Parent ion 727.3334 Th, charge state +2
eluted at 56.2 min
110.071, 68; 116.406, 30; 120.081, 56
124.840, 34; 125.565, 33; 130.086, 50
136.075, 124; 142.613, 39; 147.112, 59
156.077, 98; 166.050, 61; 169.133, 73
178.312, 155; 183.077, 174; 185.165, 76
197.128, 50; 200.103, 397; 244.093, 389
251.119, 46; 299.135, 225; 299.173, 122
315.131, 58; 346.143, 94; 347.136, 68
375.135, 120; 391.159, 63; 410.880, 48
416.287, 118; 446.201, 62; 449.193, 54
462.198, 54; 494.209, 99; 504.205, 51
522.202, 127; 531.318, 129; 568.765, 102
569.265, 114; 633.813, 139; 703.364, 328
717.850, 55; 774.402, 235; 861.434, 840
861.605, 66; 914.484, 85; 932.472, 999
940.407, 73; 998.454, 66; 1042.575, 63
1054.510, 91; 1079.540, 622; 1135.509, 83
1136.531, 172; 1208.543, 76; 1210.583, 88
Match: AGDMFASAGDDGLVK, probability 99%
PTMs: none
Calculated mass: 1452.6555 Da
Protein match: Probable cytosolic iron-sulfur protein assembly protein 1 (FGENESH: predicted gene_3.421, A0A0K3C8P4)
Location: 419-433
Taxon: Rhodotorula toruloides
Measured neutral mass: 1452.652 Da
Order not fixed by the main ion series: A1-D3, G9-D10, G12-V14
Annotation: 932.47 y10+, 861.43 y9+, 1079.54 y11+, 244.09 b3+, 703.36 y7+, 774.40 y8+, 531.32 y5+, 522.20 b5+, 375.14 b4+, 416.29 y4+, 494.21 a5+, 1210.58 y12+, 147.11 y1+, 120.08 imm. F, 130.09 y1-NH3+

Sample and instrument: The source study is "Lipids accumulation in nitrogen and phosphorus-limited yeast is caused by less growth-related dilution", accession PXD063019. Organisms in this study: Yarrowia lipolytica and Rhodotorula toruloides. Sample conditions: strain: IFO0880; material: cells; method: label-free data-dependent acquisition, Orbitrap Fusion Lumos. Proteolytic enzyme: trypsin. Fragmentation = HCD.